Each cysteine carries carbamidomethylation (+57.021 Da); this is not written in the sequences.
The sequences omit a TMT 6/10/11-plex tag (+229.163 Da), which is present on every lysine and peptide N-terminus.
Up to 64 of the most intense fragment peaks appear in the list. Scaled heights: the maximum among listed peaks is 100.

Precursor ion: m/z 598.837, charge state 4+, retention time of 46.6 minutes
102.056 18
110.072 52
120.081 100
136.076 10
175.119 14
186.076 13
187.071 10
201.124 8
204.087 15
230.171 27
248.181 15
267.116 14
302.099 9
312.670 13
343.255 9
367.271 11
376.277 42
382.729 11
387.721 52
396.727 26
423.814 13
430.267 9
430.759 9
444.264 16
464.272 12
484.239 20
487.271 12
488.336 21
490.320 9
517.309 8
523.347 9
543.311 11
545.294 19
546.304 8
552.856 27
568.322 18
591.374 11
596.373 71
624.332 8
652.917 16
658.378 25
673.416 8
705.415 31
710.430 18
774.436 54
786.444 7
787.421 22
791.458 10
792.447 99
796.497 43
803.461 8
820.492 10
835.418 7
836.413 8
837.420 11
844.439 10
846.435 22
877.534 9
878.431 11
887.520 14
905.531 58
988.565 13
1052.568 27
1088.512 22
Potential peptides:
  EWLEGEDLSEELKK	0.99
Modified residues: only the fixed ones; Chemical formula: C99[13C]12H177N20[15N]3O34; Calculated mass: 2391.3142 Da; Bonds covered: 12 of 13; Protein match: Cytoskeleton-associated protein 5 (Ckap5, A0A8I6ALB1); Observed mass: 2391.319 Da; Residues whose order the peaks leave open: E1-W2
Fragment assignments:
m/z 376.277: y1 +K
m/z 367.271: y2++ +K
m/z 423.814: y3++ +L
m/z 488.336: y4++ +E
m/z 552.856: y5++ +E
m/z 596.373: y6++ +S
m/z 652.917: y7++ +L
m/z 710.430: y8++ +D
m/z 803.461: y10++ +GE
m/z 545.294: b2 +EW
m/z 658.378: b3 +L
m/z 787.421: b4 +E
m/z 844.439: b5 +G
m/z 1088.512: b7 +ED
m/z 302.099: int GED
m/z 102.056: E immonium
m/z 230.171: whole tag

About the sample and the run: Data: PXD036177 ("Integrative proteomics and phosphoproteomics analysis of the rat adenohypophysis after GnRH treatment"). Sample organism: Rattus norvegicus. Sample details: material: adenohypophysis; multiplexed conditions: negative control and GnRH (gonadorelin) treated. Cleaved with trypsin. Spectra were acquired by HCD fragmentation; the instrument was Q Exactive HF.